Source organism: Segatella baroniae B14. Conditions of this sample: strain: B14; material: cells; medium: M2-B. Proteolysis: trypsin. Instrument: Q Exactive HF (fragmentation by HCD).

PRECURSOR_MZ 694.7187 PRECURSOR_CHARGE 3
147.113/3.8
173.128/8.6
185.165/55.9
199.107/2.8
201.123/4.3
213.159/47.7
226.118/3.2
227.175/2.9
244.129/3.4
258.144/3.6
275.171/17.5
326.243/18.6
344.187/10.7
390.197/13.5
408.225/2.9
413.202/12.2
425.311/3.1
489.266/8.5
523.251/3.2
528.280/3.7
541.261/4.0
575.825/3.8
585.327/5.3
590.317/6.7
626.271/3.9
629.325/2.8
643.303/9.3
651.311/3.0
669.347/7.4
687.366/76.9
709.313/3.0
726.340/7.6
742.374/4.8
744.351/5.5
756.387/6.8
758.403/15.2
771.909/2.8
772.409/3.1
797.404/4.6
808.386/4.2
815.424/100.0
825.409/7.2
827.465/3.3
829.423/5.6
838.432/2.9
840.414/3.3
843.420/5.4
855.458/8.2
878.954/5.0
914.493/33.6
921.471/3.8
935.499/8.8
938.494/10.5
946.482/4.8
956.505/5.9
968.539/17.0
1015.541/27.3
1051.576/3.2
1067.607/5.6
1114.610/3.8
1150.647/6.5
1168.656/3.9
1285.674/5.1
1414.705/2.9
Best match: VLLVDKEGNVTVGAPTVDGAK
Assignment confidence: 99%
Precursor error: -1.2 ppm | Matched intensity: 79% | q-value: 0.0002 | From protein: Large ribosomal subunit protein bL21 (rplU, D8DYJ4) | Protein's organism: Segatella baroniae | Order not fixed by the main ion series: V1-L2, G8-N9, G19-A20
Matched peaks:
147.113 → y1+
185.165 → a2+
199.107 → int(PT)
201.123 → y2-NH3+
213.159 → b2+
226.118 → int(GAP)
227.175 → int(LL)
244.129 → int(DK)
258.144 → y3-NH3+
275.171 → y3+
326.243 → b3+
344.187 → y7++
390.197 → y4+
413.202 → int(PTVD)
425.311 → b4+
489.266 → y5+
541.261 → int(PTVDGA)
575.825 → b11-H2O++
590.317 → y6+
687.366 → y7+
758.403 → y8+
771.909 → y16++
772.409 → y16++ isotope
815.424 → y9+
829.423 → y17++
878.954 → y18++
914.493 → y10+
935.499 → y19++
968.539 → b9+
1015.541 → y11+
1067.607 → b10+
1114.610 → y12+
1150.647 → b11-H2O+
1168.656 → b11+
1285.674 → y14+
1414.705 → y15+